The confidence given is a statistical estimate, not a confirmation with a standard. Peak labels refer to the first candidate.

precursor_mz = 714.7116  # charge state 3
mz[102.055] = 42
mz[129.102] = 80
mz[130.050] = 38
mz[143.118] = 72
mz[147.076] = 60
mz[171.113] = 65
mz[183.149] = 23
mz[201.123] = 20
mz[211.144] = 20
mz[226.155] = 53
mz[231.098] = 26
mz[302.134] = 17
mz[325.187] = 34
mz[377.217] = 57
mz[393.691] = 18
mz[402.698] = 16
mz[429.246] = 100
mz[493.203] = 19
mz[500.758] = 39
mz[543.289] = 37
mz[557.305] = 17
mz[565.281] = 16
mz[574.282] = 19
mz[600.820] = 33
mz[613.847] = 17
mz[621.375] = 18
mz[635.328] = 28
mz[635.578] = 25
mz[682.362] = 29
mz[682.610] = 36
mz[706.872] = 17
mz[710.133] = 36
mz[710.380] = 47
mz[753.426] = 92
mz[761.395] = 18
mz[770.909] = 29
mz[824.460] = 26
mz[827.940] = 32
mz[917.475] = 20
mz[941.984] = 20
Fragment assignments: {"102.055": "Imm-E", "130.050": "y1-NH3", "147.076": "y1", "557.305": "b10 2+", "613.847": "b11 2+", "706.872": "b13 2+", "770.909": "b14 2+", "941.984": "b17 2+"}
Peptide call: RKKQADSVAELGEQIDNLQ
Confidence: 90%
PTMs: none
Formula: C89H152N28O33
Calculated mass: 2141.1077 Da
Explained intensity: 17%
Residues whose order the peaks leave open: R1-E10, G12-E13, I15-N17
Probable second peptide in the scan: VAPEEHPTLLTEAPLNPKAN/3 at m/z 714.38, with b2 171.113, y4 429.246, y5 543.289, y7 753.426, y8 824.460

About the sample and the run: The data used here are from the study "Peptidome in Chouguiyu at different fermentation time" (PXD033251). The sample was prepared from Siniperca chuatsi. The peptides were measured without protease digestion. Fragmentation: HCD; instrument: Q Exactive HF.